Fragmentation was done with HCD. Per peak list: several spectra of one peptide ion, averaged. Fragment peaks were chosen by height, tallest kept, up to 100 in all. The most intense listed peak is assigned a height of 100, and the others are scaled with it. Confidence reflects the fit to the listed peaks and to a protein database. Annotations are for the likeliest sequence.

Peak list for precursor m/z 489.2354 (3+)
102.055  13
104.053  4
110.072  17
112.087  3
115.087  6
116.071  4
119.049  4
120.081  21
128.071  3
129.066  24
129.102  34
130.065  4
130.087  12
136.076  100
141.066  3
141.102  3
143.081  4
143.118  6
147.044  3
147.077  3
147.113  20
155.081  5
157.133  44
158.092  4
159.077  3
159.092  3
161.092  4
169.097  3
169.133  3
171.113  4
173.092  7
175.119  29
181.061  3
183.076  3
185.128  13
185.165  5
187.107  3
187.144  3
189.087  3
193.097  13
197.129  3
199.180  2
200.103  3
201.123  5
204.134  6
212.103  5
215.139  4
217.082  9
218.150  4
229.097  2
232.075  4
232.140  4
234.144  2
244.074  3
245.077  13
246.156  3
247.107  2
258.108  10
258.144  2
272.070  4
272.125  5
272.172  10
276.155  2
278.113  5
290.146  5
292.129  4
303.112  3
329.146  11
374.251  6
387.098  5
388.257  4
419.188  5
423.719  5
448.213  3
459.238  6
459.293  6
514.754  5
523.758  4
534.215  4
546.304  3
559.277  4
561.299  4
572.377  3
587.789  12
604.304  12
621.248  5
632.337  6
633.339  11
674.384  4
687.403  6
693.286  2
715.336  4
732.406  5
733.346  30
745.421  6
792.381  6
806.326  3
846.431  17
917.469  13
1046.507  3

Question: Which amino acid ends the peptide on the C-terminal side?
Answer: Arginine (R).

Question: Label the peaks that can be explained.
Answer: 175.119 [y1] | 374.251 [y3] | 604.304 [y5] | 846.431 [y7] | 423.719 [y7^2+] | 917.469 [y8] | 459.238 [y8^2+] | 1046.507 [y9] | 523.758 [y9^2+] | 559.277 [y10^2+] | 587.789 [y11^2+] | 129.066 [b2] | 292.129 [b3] | 733.346 [b8] | 158.092 [y1-NH3] | 514.754 [y9-H2O^2+] | 715.336 [b8-H2O] | 258.108 [internal GAE] | 272.125 [internal AEA] | 278.113 [internal GYG] | 329.146 [internal GAEA] | 102.055 [imm(E)] | 112.087 [imm(R-NH3)] | 136.076 [imm(Y)]

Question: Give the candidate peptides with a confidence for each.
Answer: AGYGAEAIEDDAKR (prob. 0.99)

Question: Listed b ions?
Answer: b2, b3 and b8.

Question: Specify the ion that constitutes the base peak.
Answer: m/z: 136.076 | Ion: imm(Y) | Description: the immonium ion of tyrosine

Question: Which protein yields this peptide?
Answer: Copper-exporting P-type ATPase (copA, Q59385), residues 157 to 170.

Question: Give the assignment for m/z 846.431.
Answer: m/z 846.431, ion y7, the last 7 residues (IEDDAKR), charge 1+.